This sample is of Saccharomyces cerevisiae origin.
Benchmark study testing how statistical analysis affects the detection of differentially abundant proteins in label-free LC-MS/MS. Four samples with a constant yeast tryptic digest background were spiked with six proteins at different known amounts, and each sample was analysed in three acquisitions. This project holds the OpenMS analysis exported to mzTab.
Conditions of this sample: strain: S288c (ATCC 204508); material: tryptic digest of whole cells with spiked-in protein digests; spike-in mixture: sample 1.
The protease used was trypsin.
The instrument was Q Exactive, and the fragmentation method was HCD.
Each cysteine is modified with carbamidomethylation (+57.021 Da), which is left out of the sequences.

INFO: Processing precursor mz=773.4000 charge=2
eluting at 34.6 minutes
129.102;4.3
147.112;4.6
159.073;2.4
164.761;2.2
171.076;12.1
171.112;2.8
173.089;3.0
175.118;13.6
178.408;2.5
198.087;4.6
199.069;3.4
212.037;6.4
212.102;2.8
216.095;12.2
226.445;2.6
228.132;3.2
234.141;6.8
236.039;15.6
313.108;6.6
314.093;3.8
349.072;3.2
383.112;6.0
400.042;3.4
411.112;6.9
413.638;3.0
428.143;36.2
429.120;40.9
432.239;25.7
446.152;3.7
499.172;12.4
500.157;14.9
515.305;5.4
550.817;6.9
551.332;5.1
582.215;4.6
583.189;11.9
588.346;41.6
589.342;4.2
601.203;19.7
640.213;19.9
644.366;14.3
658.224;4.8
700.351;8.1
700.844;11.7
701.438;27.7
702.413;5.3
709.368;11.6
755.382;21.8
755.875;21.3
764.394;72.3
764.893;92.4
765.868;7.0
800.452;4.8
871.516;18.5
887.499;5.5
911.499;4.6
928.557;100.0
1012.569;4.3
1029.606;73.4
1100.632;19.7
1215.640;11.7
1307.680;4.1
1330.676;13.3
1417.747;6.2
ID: QSDDATGVAIRPTSK [high, 90%]
Formula: C63H108N20O25
Precursor error: +3.9 ppm
Explained intensity: 74%
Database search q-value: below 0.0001
Protein's organism: Saccharomyces cerevisiae
Precursor neutral mass: 1544.785 Da
Residues the ladder does not order: G7-A9, P12-T13
Ions assigned: 129.102: y1-H2O, 147.112: y1, 171.112: internal VA, 198.087: b2-H2O, 199.069: b2-NH3, 216.095: b2, 228.132: internal GVA, 234.141: y2, 313.108: b3-H2O, 314.093: b3-NH3, 428.143: b4-H2O, 429.120: b4-NH3, 432.239: y4, 446.152: b4, 499.172: b5-H2O, 500.157: b5-NH3, 515.305: y10++, 550.817: y11++, 588.346: y5, 601.203: b6-NH3, 658.224: b7-NH3, 700.351: b14++, 700.844: y14-NH3++, 701.438: y6, 709.368: y14++, 764.394: precursor-H2O++, 764.893: precursor-NH3++, 928.557: y9, 1012.569: y10-NH3, 1029.606: y10, 1100.632: y11, 1330.676: y13, 1417.747: y14